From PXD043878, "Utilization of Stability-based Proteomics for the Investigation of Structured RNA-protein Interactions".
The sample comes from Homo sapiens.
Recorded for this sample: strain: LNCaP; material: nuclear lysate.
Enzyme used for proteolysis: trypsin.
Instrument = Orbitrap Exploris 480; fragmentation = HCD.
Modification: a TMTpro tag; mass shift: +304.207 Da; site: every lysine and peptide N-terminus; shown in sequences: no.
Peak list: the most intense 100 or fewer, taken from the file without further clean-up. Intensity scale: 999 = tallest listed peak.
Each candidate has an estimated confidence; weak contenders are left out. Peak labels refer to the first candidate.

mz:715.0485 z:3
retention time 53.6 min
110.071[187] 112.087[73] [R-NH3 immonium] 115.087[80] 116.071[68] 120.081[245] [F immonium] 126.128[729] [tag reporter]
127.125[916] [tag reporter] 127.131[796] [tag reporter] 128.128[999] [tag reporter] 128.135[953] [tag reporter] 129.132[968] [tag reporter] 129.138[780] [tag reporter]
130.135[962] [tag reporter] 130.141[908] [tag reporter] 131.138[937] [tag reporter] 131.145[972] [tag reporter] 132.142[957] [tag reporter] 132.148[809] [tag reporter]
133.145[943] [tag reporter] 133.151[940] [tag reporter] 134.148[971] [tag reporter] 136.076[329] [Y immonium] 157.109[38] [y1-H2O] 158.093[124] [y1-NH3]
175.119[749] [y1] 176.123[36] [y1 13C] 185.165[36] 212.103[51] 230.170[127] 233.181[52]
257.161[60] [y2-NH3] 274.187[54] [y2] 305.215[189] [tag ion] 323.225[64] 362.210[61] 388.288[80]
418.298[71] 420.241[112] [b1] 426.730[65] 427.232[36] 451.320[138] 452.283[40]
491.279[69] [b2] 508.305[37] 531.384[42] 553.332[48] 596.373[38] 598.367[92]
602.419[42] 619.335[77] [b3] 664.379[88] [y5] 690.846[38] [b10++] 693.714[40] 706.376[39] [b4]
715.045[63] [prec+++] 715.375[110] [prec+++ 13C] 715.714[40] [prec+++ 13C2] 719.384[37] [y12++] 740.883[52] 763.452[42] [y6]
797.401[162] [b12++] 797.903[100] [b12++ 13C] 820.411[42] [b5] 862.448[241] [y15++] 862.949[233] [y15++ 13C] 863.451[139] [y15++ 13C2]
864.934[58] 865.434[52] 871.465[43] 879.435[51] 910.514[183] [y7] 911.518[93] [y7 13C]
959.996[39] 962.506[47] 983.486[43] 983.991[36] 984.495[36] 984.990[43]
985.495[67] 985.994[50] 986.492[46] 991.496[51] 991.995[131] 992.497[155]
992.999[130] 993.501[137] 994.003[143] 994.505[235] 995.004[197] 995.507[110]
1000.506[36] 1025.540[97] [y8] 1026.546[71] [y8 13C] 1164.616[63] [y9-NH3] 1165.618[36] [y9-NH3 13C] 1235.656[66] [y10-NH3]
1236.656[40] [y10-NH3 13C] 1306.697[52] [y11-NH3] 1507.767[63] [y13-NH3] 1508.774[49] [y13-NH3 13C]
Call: DAQSNAARDFVNYLVR
ID confidence: firm, 99%
Modified residues: only the fixed ones
Calculated monoisotopic mass: 2142.1143 Da
Bonds covered: 12 of 15
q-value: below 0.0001
Measured neutral mass: 2142.124 Da